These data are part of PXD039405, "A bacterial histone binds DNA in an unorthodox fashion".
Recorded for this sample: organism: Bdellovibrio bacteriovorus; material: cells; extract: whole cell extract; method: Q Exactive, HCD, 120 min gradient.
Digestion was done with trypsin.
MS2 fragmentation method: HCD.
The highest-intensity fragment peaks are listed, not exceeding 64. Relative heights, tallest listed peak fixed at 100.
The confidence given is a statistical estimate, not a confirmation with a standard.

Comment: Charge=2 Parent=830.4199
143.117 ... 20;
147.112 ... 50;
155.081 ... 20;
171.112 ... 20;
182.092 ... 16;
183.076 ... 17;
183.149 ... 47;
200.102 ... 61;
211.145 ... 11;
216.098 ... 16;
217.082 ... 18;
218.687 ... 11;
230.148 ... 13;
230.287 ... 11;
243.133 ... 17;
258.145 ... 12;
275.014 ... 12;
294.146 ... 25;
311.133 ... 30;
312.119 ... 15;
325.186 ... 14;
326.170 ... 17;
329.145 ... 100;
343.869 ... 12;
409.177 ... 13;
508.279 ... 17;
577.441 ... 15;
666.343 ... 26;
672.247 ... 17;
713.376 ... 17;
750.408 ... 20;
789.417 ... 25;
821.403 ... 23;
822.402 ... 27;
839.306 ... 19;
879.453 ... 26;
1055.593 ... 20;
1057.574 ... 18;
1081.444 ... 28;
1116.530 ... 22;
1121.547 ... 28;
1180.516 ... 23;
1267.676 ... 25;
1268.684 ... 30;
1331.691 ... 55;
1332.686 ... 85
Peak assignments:
* 147.112 = y1 +K
* 294.146 = y2 +M[Oxidation]
* 508.279 = y4 +TL
* 750.408 = y6 +IE
* 879.453 = y7 +E
* 1121.547 = y9 +NQ
* 1331.691 = y11 +PI
* 666.343 = y11^2+
* 200.102 = b2 +QA
* 329.145 = b3 +E
* 230.148 = y2-64
* 182.092 = b2-18
* 183.076 = b2-17
* 311.133 = b3-18
* 312.119 = b3-17
* 409.177 = b4-17
* 821.403 = precursor-18^2+
* 183.149 = PI-28 internal
* 211.145 = PI internal
* 243.133 = EI internal
* 325.186 = PIN internal
* 1332.686 = y11 iso1
Interpretation: QAEPINQEIETLM[Oxidation]K
Confidence: very strong
Modifications: oxidation on M13; Calculated mass: 1658.8185 Da; Error: +4.0 ppm; Matched intensity: 61%; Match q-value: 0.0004; Neutral mass: 1658.825 Da